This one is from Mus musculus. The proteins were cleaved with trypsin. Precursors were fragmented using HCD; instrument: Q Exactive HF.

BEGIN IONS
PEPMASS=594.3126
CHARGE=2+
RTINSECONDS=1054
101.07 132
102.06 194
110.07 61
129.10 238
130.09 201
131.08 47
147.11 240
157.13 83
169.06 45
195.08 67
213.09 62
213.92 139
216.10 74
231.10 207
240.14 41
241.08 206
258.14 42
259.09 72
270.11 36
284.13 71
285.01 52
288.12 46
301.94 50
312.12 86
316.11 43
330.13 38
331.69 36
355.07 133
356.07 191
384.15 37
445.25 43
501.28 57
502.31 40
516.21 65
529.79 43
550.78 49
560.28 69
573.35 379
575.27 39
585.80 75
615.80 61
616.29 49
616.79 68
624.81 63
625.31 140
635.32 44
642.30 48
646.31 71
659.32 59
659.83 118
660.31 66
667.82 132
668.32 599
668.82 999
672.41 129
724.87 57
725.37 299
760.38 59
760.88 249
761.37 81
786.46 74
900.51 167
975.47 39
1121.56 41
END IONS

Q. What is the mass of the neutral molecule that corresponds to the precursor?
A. A neutral mass of 1186.611 Da follows from (m/z − 1.00728) × 2.

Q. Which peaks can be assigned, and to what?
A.
101.07	imm. Q
102.06	a1
129.10	y1-H2O
130.09	y1-NH3
147.11	y1
169.06	b2-H2O
270.11	b3-H2O
288.12	b3
384.15	b4-H2O
501.28	y9++
502.31	y4
516.21	b5
529.79	y10++
573.35	y5
585.80	parent-NH3++
672.41	y6
786.46	y7
900.51	y8

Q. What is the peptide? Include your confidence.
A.
1) [+42.0106]-SGTNNVAQARK [0.99]

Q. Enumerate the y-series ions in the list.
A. y1, y4, y5, y6, y7, y8, y9 and y10.

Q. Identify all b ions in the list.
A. b3 and b5.

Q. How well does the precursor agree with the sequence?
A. Theoretical m/z = 594.3100, thus error = +4.4 ppm.